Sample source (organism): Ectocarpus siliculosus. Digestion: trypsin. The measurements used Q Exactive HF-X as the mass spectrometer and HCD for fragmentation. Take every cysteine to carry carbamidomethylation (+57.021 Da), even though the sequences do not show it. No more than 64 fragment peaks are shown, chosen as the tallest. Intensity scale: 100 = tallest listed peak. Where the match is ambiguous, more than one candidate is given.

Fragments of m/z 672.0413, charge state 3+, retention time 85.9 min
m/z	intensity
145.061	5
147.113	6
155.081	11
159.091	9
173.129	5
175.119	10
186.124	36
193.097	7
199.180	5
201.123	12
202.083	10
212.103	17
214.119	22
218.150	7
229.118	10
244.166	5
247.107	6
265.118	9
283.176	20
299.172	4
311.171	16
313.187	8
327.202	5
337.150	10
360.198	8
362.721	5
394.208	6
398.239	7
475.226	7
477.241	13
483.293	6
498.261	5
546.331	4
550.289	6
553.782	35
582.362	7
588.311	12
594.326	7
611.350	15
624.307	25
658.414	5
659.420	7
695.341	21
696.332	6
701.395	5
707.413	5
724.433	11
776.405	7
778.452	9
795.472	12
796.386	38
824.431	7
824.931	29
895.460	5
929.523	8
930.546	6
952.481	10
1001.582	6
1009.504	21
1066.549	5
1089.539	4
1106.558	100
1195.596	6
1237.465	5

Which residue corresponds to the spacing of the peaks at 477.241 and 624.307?
The residue mass of phenylalanine (F) is 147.068, which matches the gap of 147.066.

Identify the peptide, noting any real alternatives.
NVVGAGILAIPGGVTAFSQSR
Reliability: confident, 99%

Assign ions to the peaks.
155.081 = internal PG, 173.129 = internal VT-CO, 175.119 = y1, 186.124 = a2, 201.123 = internal VT, 212.103 = internal PGG, 214.119 = b2, 299.172 = internal GAGI, 311.171 = internal PGGV, 313.187 = b3, 327.202 = internal VVGA, 477.241 = y4, 498.261 = b6, 553.782 = y11^2, 594.326 = b7-NH3, 611.350 = b7, 624.307 = y5, 695.341 = y6, 707.413 = b8-NH3, 724.433 = b8, 778.452 = b9-NH3, 795.472 = b9, 796.386 = y7, 895.460 = y8, 952.481 = y9, 1009.504 = y10, 1089.539 = y11-NH3, 1106.558 = y11

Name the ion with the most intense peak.
What appears at m/z 1106.558 is y11, namely the last 11 residues (PGGVTAFSQSR), charge 1+.

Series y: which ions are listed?
y1, y4, y5, y6, y7, y8, y9, y10 and y11.